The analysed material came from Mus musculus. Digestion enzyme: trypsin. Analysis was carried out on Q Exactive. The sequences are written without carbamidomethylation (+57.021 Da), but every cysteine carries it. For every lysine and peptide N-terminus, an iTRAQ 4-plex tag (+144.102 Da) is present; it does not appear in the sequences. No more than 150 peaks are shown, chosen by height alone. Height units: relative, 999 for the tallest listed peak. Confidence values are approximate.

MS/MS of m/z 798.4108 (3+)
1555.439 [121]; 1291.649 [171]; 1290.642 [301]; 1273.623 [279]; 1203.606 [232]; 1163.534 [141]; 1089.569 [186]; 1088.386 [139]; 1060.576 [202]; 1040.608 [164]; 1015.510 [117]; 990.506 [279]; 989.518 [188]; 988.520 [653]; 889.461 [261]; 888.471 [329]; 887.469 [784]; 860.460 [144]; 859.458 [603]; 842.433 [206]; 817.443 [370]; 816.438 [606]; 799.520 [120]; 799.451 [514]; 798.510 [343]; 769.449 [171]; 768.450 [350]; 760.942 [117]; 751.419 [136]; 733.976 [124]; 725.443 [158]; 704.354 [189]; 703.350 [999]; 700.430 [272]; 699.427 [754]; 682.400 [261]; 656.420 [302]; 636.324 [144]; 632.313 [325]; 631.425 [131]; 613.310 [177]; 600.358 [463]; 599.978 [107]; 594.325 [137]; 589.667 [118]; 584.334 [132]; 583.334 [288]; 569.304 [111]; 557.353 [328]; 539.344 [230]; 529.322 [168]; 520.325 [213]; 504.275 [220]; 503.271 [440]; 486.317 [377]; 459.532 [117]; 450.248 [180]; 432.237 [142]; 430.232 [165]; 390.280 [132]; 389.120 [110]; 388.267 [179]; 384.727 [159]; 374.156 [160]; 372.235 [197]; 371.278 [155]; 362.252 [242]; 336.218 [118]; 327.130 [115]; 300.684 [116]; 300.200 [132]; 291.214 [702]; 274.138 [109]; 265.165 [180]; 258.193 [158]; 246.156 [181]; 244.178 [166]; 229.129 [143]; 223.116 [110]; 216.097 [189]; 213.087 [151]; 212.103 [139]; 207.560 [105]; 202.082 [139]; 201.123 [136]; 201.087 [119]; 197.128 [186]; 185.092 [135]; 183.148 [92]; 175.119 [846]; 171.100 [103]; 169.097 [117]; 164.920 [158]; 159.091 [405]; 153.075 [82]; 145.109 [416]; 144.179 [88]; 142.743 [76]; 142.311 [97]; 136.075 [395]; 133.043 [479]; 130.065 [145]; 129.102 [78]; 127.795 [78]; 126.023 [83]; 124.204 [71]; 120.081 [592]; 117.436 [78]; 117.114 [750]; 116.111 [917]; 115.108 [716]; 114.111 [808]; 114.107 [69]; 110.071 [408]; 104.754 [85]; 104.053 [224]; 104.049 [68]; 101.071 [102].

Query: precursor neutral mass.
The expression (m/z − 1.00728) × 3 evaluates to 2392.211 Da.

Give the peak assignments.
* 175.119 = y(1)
* 246.156 = y(2)
* 432.237 = y(3)
* 503.271 = y(4)
* 632.313 = y(5)
* 703.350 = y(6)
* 816.438 = y(7)
* 887.469 = y(8)
* 988.520 = y(9)
* 1089.569 = y(10)
* 1203.606 = y(11)
* 1290.642 = y(12)
* 244.178 = b(1)
* 372.235 = b(2)
* 529.322 = b(3)
* 265.165 = b(3) 2+
* 600.358 = b(4)
* 300.684 = b(4) 2+
* 699.427 = b(5)
* 859.458 = b(6)
* 430.232 = b(6) 2+
* 990.506 = b(7)
* 229.129 = y(2)-NH3
* 1273.623 = y(12)-NH3
* 583.334 = b(4)-NH3
* 682.400 = b(5)-NH3
* 842.433 = b(6)-NH3
* 201.087 = int. AE
* 201.123 = int. LS
* 202.082 = int. SN
* 216.097 = int. NT
* 274.138 = int. TTA
* 101.071 = immonium Q
* 104.053 = immonium M
* 133.043 = immonium C(cam)
* 159.091 = immonium W
* 145.109 = tag ion
* 114.107 = reporter ion
* 114.111 = reporter ion
* 115.108 = reporter ion
* 116.111 = reporter ion
* 117.114 = reporter ion
* 504.275 = y(4) isotope
* 584.334 = b(4)-NH3 isotope
* 700.430 = b(5) isotope
* 704.354 = y(6) isotope
* 817.443 = y(7) isotope
* 860.460 = b(6) isotope
* 888.471 = y(8) isotope
* 989.518 = y(9) isotope
* 1291.649 = y(12) isotope

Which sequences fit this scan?
VQR[Deamidated]AVCMLSNTTAIAEAWAR
Posterior probability: 0.90
Other contenders: none close

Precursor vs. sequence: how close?
The calculated m/z is 798.4110, so the error is -0.3 ppm.

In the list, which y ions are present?
y1, y2, y3, y4, y5, y6, y7, y8, y9, y10, y11 and y12.